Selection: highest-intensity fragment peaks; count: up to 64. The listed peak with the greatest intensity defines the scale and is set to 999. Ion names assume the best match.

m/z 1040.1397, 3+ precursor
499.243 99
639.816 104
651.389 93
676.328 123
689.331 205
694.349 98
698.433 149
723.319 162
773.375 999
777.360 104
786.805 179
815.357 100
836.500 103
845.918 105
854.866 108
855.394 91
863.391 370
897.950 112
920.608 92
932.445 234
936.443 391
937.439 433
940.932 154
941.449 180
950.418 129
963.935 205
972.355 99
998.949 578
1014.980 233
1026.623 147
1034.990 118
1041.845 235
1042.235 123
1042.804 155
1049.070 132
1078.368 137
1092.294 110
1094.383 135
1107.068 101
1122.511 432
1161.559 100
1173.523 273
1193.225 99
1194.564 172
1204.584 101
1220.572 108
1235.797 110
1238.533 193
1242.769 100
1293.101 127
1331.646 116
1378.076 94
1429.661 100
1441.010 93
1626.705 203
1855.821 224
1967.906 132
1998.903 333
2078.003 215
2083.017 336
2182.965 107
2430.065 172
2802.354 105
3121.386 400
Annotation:
y4: 676.328
y5: 773.375
y6: 936.443
y7: 1122.511
y14(2+): 940.932
y15: 1967.906
y19: 2430.065
b7: 689.331
b12: 1238.533
b15: 1626.705
b16(2+): 863.391
b19(2+): 998.949
b20: 2182.965
b21(2+): 1173.523
b14-H2O(2+): 723.319
b16-NH3(2+): 854.866
y6 13C: 937.439
Likeliest peptide: KDVSGAMPDSYSPQYVEAAWYPWWER
Probability correct: 0.90
Mods: none | Formula: C145H196N34O42S | Theoretical neutral mass: 3117.3967 Da | Bond coverage: 9 of 25 | Measured neutral mass: 3117.397 Da | Order not fixed by the main ion series: K1-M7, P8-Y11, P13-Y15, E17-A19, W23-R26

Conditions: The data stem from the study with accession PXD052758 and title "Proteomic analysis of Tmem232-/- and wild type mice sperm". Biological source: Mus musculus. Sample details: material: sperm from caudal epididymis; time: 8 weeks old; multiplexed genotypes: Tmem232 knockout and wild type. Proteolysis: trypsin. Instrument = timsTOF Pro. The software merged each recognised isotope cluster into one peak at charge 1.